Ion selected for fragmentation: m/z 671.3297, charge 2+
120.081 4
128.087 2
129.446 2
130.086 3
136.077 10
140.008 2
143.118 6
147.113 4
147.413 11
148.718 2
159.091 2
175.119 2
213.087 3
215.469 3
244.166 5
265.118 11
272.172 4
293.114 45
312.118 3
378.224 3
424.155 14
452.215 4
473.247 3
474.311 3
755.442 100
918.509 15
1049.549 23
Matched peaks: 755.442 -> y7; 293.114 -> b2; 1049.549 -> y9; 918.509 -> y8; 424.155 -> b3; 265.118 -> a2; 136.077 -> immonium Y; 378.224 -> y7++; 175.119 -> y1
Top hit: YEMYPLSPVSR
Estimated probability: 0.90
Modifications: none
Elemental formula: C61H92N14O18S
Share of listed intensity explained: 77%
Bond coverage: 4 of 10
Stretches of unproven order: Y1-E2, P5-S10

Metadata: Organisms in this study: Spodoptera frugiperda and Trichoplusia ni. The sample: strain: High Five; material: cells; extract: tryptic peptides, high pH reversed-phase prefractionated; method: MaxQuant Andromeda peak list, HCD FTMS. The digesting enzyme was trypsin. Processing: isotope clusters collapsed and converted to charge 1; other peaks left as measured.